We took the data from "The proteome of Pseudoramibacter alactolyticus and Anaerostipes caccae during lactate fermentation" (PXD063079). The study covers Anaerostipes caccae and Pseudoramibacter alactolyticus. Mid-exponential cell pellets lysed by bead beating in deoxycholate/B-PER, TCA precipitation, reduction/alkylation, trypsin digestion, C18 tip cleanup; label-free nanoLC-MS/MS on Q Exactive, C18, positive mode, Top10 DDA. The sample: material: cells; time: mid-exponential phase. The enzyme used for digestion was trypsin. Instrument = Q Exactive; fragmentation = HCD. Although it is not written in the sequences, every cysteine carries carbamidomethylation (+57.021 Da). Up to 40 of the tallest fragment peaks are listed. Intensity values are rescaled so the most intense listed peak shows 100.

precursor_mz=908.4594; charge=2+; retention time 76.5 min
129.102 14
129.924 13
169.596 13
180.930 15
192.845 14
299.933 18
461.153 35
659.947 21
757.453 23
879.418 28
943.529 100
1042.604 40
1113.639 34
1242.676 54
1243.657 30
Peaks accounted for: y7 at 757.45, y8 +W at 943.53, y9 +V at 1042.60, y10 +A at 1113.64, y11 +E at 1242.68, b4 at 461.15
Ranking:
1) TDDELEAVWLVADALR | 90%
Modified residues: none; Elemental formula: C80H126N20O28; Calculated mass: 1814.9050 Da; Protein match: Carbamoyltransferase YgeW (ygeW, B0MJH4); Species: Anaerostipes caccae; Measured neutral mass: 1814.904 Da; Residues whose order the peaks leave open: T1-E4, L10-R16